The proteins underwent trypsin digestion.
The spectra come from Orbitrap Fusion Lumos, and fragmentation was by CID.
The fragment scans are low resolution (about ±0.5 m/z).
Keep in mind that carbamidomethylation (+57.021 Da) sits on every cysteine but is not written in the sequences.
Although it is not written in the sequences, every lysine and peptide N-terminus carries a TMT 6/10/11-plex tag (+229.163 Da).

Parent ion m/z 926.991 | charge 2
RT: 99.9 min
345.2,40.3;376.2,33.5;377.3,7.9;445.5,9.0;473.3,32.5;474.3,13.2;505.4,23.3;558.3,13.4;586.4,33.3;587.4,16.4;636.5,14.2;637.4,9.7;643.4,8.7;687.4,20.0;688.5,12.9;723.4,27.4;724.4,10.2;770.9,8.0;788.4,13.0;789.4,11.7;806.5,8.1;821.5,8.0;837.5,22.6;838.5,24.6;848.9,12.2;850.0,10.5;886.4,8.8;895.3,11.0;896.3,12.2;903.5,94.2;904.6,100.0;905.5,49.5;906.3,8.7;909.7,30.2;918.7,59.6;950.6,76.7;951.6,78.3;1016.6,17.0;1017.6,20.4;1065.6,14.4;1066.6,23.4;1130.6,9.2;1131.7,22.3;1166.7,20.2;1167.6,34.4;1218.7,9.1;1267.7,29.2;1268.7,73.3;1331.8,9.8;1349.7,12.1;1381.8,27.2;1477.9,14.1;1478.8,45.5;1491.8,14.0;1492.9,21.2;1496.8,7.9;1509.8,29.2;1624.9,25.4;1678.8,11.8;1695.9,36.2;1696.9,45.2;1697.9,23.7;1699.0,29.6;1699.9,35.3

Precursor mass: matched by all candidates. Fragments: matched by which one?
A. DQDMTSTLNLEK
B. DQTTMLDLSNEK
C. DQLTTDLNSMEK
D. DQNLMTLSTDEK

C fits best. Tally of matched b and y ions: 6 for A, 6 for B, 18 for C and 6 for D.

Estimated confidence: 0.99
Annotated peaks: 376.2 (y1), 505.4 (y2), 636.5 (y3), 723.4 (y4), 837.5 (y5), 950.6 (y6), 1065.6 (y7), 1166.7 (y8), 1267.7 (y9), 345.2 (b1), 473.3 (b2), 586.4 (b3), 687.4 (b4), 788.4 (b5), 903.5 (b6), 1016.6 (b7), 1130.6 (b8), 1477.9 (b11), 1491.8 (y11-NH3), 886.4 (b6-NH3), 1331.8 (b10-NH3), 558.3 (a3), 377.3 (y1 M+1), 474.3 (b2 M+1), 587.4 (b3 M+1), 724.4 (y4 M+1)